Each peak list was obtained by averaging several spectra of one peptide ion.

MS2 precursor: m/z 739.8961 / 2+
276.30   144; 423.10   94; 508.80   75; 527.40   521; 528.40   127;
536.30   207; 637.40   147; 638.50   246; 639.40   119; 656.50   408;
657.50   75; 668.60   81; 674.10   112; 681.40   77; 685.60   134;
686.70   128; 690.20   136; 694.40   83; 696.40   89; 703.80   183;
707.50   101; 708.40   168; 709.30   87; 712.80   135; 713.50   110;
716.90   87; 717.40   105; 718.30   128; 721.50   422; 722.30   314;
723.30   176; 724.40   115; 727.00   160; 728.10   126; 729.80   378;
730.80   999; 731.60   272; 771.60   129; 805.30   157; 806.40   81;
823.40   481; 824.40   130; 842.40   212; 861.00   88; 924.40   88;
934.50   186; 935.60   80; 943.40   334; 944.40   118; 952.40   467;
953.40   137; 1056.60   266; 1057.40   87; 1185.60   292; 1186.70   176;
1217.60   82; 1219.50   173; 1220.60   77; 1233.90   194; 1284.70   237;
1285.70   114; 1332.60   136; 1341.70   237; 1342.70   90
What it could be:
  HGVELTADEPGLLK, probability 0.99
PTMs: none
Theoretical neutral mass: 1477.7777 Da
Source protein: Large ribosomal subunit protein uL15m (mrpl10, Q9Y7M5)
Order not shown by the fragments: P10-L12
Assigned peaks: 423.10 -> b4; 527.40 -> y5; 528.40 -> y5 isotope; 536.30 -> b5; 637.40 -> b6; 656.50 -> y6; 657.50 -> y6 isotope; 708.40 -> b7; 709.30 -> b7 isotope; 730.80 -> precursor-H2O^2+; 805.30 -> b8-H2O; 806.40 -> b8-H2O isotope; 823.40 -> b8; 842.40 -> y8; 924.40 -> a9; 934.50 -> b9-H2O; 935.60 -> b9-H2O isotope; 943.40 -> y9; 944.40 -> y9 isotope; 952.40 -> b9; 953.40 -> b9 isotope; 1056.60 -> y10; 1057.40 -> y10 isotope; 1185.60 -> y11; 1186.70 -> y11 isotope; 1219.50 -> b12; 1220.60 -> b12 isotope; 1284.70 -> y12; 1285.70 -> y12 isotope; 1332.60 -> b13; 1341.70 -> y13; 1342.70 -> y13 isotope

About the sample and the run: Sample from Schizosaccharomyces pombe. MS/MS fragmentation: CID. Low-resolution MS/MS; allow 0.5 m/z on fragment masses.